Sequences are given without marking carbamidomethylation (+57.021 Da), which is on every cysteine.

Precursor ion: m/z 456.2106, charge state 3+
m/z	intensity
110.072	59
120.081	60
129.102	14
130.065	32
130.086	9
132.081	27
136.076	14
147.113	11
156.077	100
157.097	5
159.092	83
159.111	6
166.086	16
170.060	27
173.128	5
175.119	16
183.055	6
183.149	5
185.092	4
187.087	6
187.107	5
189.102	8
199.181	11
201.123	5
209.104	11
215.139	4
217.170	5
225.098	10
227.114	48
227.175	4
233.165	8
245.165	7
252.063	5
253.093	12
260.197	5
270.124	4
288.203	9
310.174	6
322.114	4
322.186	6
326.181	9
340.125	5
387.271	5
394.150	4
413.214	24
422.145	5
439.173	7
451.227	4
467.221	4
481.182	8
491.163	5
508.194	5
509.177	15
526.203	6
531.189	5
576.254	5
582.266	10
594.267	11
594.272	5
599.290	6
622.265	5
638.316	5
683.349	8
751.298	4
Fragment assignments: [(156.077, "y1"), (227.114, "y2"), (326.181, "y3"), (413.214, "y4"), (599.290, "y5"), (439.173, "b3"), (526.203, "b4"), (209.104, "y2-H2O"), (508.194, "b4-H2O"), (159.111, "int(SV-CO)"), (173.128, "int(SL-CO)"), (187.107, "int(SV)"), (201.123, "int(SL)"), (225.098, "int(HS)"), (253.093, "int(DH)"), (322.114, "int(DHS-H2O)"), (340.125, "int(DHS)"), (467.221, "int(HSLE)"), (110.072, "Imm-H"), (159.092, "Imm-W")]
Candidate: WDHSLEWSVAH (99%)
Modified residues: none | Formula: C63H83N17O18 | Monoisotopic mass: 1365.6102 Da | Precursor error: -0.2 ppm | Share of listed intensity explained: 49% | Bonds covered: 7 of 10 | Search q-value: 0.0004 | Observed mass: 1365.610 Da | Termini: one end was not made by the enzyme

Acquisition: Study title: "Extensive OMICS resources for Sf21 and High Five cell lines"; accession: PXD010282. Organisms in this study: Spodoptera frugiperda and Trichoplusia ni. Sample conditions: strain: Sf21; material: cells; extract: tryptic peptides, high pH reversed-phase prefractionated; method: MaxQuant Andromeda peak list, HCD FTMS. The digestion used trypsin. Fragment m/z values are singly charged equivalents where a charge could be assigned, and as recorded otherwise.